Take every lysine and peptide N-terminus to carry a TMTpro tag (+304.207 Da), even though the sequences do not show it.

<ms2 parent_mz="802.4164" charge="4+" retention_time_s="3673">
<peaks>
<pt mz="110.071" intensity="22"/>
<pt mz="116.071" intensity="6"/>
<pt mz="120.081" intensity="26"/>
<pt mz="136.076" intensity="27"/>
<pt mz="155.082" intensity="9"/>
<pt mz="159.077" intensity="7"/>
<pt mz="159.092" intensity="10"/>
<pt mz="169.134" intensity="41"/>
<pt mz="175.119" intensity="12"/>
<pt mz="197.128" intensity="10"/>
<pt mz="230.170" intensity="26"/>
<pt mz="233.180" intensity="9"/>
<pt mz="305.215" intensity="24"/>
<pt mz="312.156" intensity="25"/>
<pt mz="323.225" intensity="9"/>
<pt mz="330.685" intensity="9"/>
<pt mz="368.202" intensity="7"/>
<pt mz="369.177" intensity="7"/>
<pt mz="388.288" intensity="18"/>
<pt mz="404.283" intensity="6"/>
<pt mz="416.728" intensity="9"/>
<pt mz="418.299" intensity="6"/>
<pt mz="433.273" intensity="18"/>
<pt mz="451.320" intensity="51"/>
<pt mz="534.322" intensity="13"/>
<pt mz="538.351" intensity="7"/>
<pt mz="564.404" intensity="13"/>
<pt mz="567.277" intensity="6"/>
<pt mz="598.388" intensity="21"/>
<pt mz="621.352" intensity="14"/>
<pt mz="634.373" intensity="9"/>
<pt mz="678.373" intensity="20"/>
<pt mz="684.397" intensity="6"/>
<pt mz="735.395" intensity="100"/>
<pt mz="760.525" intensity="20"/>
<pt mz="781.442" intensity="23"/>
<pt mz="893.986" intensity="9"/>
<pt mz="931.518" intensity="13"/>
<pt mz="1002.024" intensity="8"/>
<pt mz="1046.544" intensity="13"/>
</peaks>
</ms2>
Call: QTSGGPVDASSEYQQELERELFK, probability 99%
Calculated mass: 3205.6388 Da
Error: -0.7 ppm
Bonds covered: 12 of 22
From protein: ATP synthase peripheral stalk subunit F6, mitochondrial (ATP5PF, P18859)
Peak labels:
| m/z | ion |
|---|---|
| 735.395 | b5 |
| 451.320 | y1 |
| 169.134 | int. PV-CO |
| 136.076 | imm. Y |
| 120.081 | imm. F |
| 312.156 | int. PVD |
| 305.215 | intact tag |
| 598.388 | y2 |
| 678.373 | b4 |
| 433.273 | b1 |
| 621.352 | b3 |
| 534.322 | b2 |
| 931.518 | b7 |
| 1046.544 | b8 |
| 197.128 | int. PV |
| 893.986 | y11++ |
| 155.082 | int. GP |
| 1002.024 | y13++ |
| 159.077 | int. AS |
| 369.177 | int. GPVD |
| 684.397 | y8++ |

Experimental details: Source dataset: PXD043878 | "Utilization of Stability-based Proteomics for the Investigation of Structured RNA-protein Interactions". The sample was prepared from Homo sapiens. Sample conditions: strain: LNCaP; material: nuclear lysate. The peptides result from digestion with trypsin. Instrument = Orbitrap Exploris 480; fragmentation = HCD.